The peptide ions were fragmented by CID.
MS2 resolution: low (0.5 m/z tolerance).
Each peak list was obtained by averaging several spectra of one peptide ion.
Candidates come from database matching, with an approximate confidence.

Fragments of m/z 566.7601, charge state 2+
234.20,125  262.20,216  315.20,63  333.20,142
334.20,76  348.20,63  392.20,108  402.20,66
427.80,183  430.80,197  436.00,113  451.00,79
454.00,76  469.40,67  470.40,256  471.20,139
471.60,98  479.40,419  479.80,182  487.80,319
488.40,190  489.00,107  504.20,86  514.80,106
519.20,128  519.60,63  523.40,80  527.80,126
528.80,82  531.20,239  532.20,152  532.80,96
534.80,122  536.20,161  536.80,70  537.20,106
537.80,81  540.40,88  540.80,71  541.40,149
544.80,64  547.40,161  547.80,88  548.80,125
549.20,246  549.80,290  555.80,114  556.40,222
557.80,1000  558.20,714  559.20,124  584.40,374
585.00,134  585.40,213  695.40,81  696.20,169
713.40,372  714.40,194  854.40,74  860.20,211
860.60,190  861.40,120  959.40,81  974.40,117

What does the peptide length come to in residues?
A total of 10 residues.

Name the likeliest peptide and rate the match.
ASNFENHASR (firm, 99%)

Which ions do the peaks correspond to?
262.20 y2; 315.20 y3-H2O; 333.20 y3; 348.20 y6-H2O++; 402.20 b4-H2O; 430.80 y7++; 470.40 y4; 487.80 y8++; 531.20 b5-H2O or y9++; 549.20 b5; 557.80 parent-H2O++; 584.40 y5; 695.40 y6-H2O; 713.40 y6; 714.40 y6 M+1; 854.40 b8-NH3; 860.60 y7; 861.40 y7 M+1; 974.40 y8

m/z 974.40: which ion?
The m/z 974.40 peak is y8, meaning the last 8 residues (NFENHASR), charge 1+.

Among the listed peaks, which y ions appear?
y2, y3, y4, y5, y6, y7 and y8.

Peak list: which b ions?
b5.